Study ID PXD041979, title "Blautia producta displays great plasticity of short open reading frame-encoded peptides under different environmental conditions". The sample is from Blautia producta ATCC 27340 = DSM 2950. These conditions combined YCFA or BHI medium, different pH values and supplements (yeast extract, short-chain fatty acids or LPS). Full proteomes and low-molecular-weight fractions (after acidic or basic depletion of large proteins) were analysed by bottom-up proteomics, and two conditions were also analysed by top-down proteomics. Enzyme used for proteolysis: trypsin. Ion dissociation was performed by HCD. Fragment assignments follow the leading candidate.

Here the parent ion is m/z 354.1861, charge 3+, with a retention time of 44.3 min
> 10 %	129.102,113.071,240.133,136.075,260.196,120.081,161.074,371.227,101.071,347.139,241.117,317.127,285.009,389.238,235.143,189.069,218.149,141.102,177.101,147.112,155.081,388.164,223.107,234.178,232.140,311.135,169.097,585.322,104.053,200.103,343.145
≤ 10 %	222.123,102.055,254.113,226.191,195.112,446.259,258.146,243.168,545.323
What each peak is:
Imm-Q: 101.071
Imm-E: 102.055
Imm-M: 104.053
a2: 161.074
b2: 189.069
y2-NH3: 243.168
y2: 260.196
b3: 317.127
y3-H2O: 371.227
b4: 388.164
y3: 389.238
y5-NH3: 585.322
Plausible peptides:
- GMQAANVEKL (very strong, 99%)
PTMs: none
Formula: C44H77N13O15S
Calculated monoisotopic mass: 1059.5383 Da
Protein match: Cold-shock protein (GXM18_07700, A0ABX6J5K1)
Organism: Blautia producta
Stretches of unproven order: G1-M2, A5-V7, K9-L10